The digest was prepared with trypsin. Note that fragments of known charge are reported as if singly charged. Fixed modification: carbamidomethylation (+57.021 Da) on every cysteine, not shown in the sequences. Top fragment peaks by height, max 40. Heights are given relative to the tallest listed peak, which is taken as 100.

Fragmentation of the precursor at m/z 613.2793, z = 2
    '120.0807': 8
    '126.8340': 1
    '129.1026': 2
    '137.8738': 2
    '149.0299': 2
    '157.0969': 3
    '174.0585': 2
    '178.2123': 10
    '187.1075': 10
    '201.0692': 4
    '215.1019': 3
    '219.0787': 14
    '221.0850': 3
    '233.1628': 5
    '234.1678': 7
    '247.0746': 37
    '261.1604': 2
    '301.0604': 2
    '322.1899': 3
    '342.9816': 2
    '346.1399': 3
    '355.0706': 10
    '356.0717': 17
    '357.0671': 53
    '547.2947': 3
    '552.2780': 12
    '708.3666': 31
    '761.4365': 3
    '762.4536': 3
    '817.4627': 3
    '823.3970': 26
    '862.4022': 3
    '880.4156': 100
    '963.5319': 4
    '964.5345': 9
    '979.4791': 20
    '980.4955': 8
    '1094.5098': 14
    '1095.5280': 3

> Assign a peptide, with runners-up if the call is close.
{"MDVGN(+0.98)GVTEFR": "very strong"}

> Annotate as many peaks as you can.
{"immonium F": 120.0807, "VG-CO internal": 129.1026, "VG internal": 157.0969, "DV-CO internal": 187.1075, "DV internal": 215.1019, "a2": 219.0787, "b2": 247.0746, "y2": 322.1899, "b3": 346.1399, "y4": 552.2780, "y6": 708.3666, "y7": 823.3970, "y8-H2O": 862.4022, "y8": 880.4156, "y9": 979.4791, "y10": 1094.5098}